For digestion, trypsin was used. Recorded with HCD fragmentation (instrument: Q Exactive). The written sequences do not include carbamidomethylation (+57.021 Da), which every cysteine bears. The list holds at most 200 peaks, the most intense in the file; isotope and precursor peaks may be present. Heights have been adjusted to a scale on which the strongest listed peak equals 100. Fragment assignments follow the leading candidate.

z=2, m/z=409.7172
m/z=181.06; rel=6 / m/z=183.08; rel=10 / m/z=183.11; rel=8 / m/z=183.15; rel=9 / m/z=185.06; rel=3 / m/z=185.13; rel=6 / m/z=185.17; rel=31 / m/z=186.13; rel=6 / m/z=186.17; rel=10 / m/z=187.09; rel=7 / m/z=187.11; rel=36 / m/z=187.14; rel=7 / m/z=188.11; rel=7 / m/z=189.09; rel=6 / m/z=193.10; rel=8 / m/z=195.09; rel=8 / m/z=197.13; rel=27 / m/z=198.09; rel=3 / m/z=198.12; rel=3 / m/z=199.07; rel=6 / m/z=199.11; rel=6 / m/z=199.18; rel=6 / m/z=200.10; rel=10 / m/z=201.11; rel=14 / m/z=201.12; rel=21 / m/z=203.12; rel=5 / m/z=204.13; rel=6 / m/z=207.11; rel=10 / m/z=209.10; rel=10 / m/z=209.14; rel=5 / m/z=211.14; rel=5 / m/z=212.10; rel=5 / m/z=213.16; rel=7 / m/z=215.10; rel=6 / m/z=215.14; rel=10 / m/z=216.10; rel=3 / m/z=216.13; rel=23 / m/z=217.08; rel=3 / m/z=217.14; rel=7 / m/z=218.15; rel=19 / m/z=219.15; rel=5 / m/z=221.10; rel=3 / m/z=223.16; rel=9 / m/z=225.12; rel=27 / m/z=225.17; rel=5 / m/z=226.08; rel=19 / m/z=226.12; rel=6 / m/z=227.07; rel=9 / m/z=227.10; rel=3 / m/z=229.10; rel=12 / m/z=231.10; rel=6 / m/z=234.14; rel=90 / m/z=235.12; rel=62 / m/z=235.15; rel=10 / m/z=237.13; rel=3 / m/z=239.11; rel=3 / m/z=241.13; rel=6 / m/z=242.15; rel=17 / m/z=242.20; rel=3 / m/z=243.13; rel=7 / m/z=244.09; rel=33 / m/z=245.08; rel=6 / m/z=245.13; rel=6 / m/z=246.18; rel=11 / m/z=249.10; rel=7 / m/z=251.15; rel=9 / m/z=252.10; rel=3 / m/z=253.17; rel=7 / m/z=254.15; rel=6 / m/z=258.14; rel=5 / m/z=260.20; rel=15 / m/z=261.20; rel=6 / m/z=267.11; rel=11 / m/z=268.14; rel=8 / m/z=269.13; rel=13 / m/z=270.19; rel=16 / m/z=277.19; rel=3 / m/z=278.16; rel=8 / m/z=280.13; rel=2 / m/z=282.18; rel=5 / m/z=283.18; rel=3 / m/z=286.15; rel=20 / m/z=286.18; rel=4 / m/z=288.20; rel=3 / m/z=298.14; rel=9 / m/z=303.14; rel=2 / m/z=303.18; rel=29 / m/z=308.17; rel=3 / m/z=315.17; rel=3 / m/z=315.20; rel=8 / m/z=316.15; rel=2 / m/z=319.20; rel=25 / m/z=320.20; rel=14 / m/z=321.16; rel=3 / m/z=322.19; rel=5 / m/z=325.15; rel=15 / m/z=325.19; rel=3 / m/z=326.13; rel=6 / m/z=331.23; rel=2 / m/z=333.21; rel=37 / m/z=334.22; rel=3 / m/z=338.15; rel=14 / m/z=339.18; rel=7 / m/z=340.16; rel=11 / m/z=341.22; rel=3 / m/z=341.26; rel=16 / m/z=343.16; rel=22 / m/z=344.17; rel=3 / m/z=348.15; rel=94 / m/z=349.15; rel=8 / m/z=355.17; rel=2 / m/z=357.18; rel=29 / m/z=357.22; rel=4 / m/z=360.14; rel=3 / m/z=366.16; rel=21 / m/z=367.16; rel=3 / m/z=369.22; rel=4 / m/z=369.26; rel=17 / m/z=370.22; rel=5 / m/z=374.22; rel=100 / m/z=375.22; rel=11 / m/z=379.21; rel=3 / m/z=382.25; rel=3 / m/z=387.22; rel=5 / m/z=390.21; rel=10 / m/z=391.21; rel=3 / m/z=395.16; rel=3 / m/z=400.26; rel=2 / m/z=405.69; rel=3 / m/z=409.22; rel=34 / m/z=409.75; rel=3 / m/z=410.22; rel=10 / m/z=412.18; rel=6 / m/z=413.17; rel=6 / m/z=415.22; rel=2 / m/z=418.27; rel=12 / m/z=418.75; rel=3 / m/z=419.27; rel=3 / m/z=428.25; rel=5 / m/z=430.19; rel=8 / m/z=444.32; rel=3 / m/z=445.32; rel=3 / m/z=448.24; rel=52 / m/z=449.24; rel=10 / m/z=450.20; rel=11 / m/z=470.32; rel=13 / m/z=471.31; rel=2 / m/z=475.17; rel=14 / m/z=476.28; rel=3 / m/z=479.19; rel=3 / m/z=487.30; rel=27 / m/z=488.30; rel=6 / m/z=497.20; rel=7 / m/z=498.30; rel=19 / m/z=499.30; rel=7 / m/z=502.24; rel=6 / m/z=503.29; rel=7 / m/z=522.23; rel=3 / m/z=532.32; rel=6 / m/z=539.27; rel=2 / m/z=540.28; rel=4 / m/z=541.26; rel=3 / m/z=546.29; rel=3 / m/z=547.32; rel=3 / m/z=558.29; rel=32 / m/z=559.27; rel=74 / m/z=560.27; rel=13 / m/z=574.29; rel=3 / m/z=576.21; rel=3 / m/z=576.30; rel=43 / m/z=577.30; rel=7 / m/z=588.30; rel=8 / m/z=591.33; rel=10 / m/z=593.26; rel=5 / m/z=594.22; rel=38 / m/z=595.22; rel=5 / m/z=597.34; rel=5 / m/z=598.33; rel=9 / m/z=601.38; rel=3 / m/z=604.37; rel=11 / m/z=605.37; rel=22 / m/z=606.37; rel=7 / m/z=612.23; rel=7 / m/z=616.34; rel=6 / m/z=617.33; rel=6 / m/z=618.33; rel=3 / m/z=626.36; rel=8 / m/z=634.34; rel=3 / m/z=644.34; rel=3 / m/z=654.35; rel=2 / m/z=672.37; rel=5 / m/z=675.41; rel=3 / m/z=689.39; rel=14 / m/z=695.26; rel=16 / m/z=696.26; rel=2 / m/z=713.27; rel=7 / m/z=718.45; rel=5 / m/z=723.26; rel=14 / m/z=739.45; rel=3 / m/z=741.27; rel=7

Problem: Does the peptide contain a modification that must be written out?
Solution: Affirmative: acetylation on the N-terminus.

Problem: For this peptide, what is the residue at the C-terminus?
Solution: Lysine, K.

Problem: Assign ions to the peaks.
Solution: 215.14 [a2]; 216.13 [y2-18]; 217.14 [y2-18+i]; 225.12 [b2-18]; 234.14 [y2]; 235.15 [y2+i]; 243.13 [b2]; 315.20 [y3-18]; 333.21 [y3]; 334.22 [y3+i]; 343.16 [QDV internal]; 357.18 [LQD internal]; 430.19 [QDVS internal]; 448.24 [y4]; 449.24 [y4+i]; 558.29 [y5-18]; 559.27 [y5-17]; 560.27 [y5-17+i]; 576.30 [y5]; 577.30 [y5+i]; 689.39 [y6]

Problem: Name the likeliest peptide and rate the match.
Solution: (ac)-SLQDVSK, 0.99
Likely interfering peptide: HPMMDELAQR/3 at m/z 409.86, with 235.12 [b2]; 303.18 [y2]; 366.16 [b3]; 374.22 [y3]; 487.30 [y4]; 497.20 [b4]; 612.23 [b5]; 616.34 [y5]; 741.27 [b6]